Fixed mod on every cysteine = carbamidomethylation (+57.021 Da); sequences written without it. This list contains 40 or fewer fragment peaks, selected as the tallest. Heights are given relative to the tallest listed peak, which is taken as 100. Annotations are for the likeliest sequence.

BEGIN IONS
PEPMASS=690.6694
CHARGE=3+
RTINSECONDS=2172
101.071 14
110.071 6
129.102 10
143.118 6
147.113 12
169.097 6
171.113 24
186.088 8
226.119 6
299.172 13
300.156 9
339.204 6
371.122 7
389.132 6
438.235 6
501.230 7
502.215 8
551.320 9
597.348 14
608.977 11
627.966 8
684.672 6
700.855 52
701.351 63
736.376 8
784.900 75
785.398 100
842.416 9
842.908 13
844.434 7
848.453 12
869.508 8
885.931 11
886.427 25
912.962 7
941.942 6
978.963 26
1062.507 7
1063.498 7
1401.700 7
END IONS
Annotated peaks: 101.071 -> immonium Q, 110.071 -> immonium H, 129.102 -> y1-H2O, 143.118 -> a2, 147.113 -> y1, 169.097 -> internal PA, 171.113 -> b2, 300.156 -> b3, 339.204 -> internal PLQ, 389.132 -> internal GQ[Deamidated]SD, 438.235 -> y3, 502.215 -> b5, 551.320 -> y4, 684.672 -> parent-H2O 3+, 700.855 -> y11 2+, 701.351 -> y11 2+ isotope, 736.376 -> y12 2+, 784.900 -> y13 2+, 785.398 -> y13 2+ isotope, 842.416 -> y14 2+, 885.931 -> y15 2+, 941.942 -> y16-NH3 2+, 978.963 -> y17 2+, 1062.507 -> y8
Proposed peptide: LGQ[Deamidated]SDPAPLQHQMDIYQK
Chance of being right: 0.40
Runners-up: LGQSDPAPLQ[Deamidated]HQMDIYQK [0.35]; LGQSDPAPLQHQ[Deamidated]MDIYQK [0.20]
Source protein: Transketolase (TKT, P29401); Organism: Homo sapiens; Observed mass: 2068.986 Da

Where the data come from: Species: Homo sapiens. Sample conditions: clinical group: histologically normal; time: adult; material: retina; extract: SDS-PAGE gel protein fractionation; method: gel fractionation, LTQ Orbitrap Velos; fraction: 11. Proteins were digested with trypsin. Tandem mass spectra were obtained by HCD.